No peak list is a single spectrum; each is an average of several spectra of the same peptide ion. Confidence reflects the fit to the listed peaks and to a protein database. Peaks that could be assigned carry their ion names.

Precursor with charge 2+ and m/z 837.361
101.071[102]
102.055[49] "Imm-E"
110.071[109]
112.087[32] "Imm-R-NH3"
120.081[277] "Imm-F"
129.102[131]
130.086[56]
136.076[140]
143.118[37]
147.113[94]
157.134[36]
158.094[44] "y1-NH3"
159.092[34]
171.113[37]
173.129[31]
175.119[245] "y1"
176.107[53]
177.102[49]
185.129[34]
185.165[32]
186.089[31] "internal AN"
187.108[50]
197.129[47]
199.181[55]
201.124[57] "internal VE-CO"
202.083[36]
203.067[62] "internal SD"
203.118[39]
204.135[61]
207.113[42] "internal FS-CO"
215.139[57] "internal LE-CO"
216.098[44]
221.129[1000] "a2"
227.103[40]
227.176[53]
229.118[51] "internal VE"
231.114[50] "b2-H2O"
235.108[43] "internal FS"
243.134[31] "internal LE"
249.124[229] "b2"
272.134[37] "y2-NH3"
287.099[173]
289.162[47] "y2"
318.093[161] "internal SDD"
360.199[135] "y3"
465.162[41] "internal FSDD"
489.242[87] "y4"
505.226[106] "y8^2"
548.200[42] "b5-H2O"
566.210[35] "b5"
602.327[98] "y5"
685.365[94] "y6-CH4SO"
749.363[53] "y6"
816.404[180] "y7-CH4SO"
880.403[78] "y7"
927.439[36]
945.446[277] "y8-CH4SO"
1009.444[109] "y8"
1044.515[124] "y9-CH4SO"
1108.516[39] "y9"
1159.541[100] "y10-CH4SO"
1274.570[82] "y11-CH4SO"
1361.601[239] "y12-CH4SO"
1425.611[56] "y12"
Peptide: TFSDDVEMM(ox)LEANR
Estimated confidence: probable
Other contenders: TFSDDVEM(ox)MLEANR [outside chance]
Same sequence; the site is what is uncertain.
Calculated mass: 1672.7073 Da
From protein: Argininosuccinate synthase (argG, P0A6E4)
Taxon: Escherichia coli
Residues whose order the peaks leave open: T1-F2, S3-D5

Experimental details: Sample: Escherichia coli. Fragmentation was done with HCD.